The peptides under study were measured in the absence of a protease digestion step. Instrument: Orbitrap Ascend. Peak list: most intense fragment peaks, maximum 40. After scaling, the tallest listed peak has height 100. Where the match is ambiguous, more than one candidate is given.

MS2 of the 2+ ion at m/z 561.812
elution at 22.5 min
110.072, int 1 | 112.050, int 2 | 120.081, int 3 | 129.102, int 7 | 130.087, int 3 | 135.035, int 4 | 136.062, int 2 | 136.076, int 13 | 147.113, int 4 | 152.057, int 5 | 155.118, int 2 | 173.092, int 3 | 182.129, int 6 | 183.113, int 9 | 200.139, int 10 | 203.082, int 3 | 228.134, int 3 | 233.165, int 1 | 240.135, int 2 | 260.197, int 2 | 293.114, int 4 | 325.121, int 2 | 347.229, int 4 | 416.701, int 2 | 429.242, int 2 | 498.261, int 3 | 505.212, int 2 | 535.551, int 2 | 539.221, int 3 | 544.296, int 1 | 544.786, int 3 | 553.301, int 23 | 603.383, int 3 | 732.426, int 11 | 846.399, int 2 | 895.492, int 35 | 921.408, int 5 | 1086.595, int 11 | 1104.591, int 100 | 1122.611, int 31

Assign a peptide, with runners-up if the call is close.
  QVYEQKSLK (prob. 99%)

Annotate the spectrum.
147.113 (y1), 260.197 (y2), 347.229 (y3), 603.383 (y5), 732.426 (y6), 895.492 (y7), 228.134 (b2), 129.102 (y1-H2O), 130.087 (y1-NH3), 846.399 (b7-NH3), 200.139 (a2), 553.301 (prec-NH3²⁺), 1122.611 (prec), 136.076 (Y immonium)

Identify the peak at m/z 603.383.
You are looking at y5 at m/z 603.383, which corresponds to the last 5 residues (QKSLK), charge 1+.

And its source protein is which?
Transcription initiation factor IIB (GTF2B, Q00403), residues 144 to 152.

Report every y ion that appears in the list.
y1, y2, y3, y5, y6 and y7.

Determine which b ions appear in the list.
b2.